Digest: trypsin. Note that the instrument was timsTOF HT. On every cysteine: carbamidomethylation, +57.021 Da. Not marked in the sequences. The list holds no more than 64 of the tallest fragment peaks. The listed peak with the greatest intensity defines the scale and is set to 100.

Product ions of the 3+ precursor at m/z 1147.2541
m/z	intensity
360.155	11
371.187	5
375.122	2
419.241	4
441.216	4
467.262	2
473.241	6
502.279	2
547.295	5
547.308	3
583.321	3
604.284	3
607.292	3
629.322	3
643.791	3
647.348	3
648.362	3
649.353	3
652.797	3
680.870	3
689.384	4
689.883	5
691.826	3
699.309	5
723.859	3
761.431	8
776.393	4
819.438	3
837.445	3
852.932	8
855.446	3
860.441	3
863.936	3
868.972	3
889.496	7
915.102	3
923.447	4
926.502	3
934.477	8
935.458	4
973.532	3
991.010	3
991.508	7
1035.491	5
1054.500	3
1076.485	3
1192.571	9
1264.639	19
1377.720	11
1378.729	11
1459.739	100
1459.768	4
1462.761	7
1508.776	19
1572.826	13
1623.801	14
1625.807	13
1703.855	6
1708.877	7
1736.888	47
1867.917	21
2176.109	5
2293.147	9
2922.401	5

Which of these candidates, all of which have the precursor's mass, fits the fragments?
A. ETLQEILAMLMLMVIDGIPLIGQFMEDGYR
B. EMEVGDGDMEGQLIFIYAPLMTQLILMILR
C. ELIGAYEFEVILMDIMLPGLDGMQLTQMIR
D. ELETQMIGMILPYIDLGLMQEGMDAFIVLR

The answer is C. Totals of matched b and y ions: 0 for A, 0 for B, 19 for C and 0 for D.

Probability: 95%
Identified fragments:
y3 419.241
int(ILMD) 473.241
y4 547.308
b6-H2O 629.322
b6 647.348
y5 648.362
y6 761.431
b7 776.393
y7 889.496
b8 923.447
y10 1192.571
b11 1264.639
b12 1377.720
b12 iso1 1378.729
y13 1459.739
b13 1508.776
y14 1572.826
b14 1623.801
y15 1703.855
b15 1736.888
b16 1867.917
y19 2176.109